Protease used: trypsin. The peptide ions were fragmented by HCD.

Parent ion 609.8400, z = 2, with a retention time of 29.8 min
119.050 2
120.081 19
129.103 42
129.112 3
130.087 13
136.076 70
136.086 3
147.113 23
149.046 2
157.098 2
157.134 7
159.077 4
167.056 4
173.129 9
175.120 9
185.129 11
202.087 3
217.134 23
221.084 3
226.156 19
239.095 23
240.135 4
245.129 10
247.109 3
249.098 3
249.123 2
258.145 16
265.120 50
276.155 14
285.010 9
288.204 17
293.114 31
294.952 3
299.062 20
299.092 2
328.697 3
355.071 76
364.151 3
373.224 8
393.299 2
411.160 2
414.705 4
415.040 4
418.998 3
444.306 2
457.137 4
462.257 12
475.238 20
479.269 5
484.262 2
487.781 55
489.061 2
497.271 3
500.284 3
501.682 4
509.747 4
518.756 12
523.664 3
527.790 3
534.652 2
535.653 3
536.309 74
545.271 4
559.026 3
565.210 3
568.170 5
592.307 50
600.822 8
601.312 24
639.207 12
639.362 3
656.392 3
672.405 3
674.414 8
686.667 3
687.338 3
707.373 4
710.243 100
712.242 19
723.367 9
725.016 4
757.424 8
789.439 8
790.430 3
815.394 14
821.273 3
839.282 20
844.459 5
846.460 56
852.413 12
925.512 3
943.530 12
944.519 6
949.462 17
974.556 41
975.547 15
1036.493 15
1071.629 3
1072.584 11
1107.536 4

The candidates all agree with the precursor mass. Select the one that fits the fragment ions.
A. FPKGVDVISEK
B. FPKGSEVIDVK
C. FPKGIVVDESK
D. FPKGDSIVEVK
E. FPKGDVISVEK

E fits best. The counts of b and y ions that match are 11 for A, 9 for B, 9 for C, 12 for D and 15 for E.

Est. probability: 99%
Annotation: immonium F 120.081, y1-H2O 129.103, y1-NH3 130.087, y1 147.113, a2 217.134, b2 245.129, y2-H2O 258.145, y2 276.155, b3 373.224, y4 462.257, y9-NH3^2 479.269, y9^2 487.781, PKGDV internal 497.271, y10^2 536.309, b5 545.271, y6 674.414, b7 757.424, y7 789.439, b8 844.459, y8 846.460, b9-H2O 925.512, b9 943.530, y9 974.556